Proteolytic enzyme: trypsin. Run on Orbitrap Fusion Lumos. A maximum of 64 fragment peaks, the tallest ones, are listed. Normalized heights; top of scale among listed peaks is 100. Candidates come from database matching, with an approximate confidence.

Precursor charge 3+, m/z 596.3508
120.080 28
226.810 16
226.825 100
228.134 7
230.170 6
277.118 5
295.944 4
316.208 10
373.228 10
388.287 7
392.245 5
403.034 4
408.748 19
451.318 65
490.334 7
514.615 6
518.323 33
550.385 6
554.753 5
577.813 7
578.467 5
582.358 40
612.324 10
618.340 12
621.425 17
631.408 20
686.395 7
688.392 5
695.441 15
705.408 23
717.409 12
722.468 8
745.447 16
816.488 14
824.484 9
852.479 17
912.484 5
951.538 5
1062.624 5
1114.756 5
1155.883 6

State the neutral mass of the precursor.
The value is 1786.031 Da, the product of (m/z − 1.00728) and 3.

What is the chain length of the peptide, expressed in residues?
Its length is 11 residues.

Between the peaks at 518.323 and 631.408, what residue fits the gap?
Gap of 113.085 observed, consistent with residue mass 113.084 for leucine or isoleucine (L/I).

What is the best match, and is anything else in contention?
[+304.2071]-GGVLNAFELMK[+304.2071], 0.99

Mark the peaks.
451.318 y1; 582.358 y2; 695.441 y3; 824.484 y4; 518.323 b3; 631.408 b4; 745.447 b5; 816.488 b6; 490.334 a3; 228.134 int LN; 277.118 int FE; 120.080 immonium F

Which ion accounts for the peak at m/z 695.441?
The signal at m/z 695.441 is annotated y3: the last 3 residues (LMK), charge 1+.

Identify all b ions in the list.
b3, b4, b5 and b6.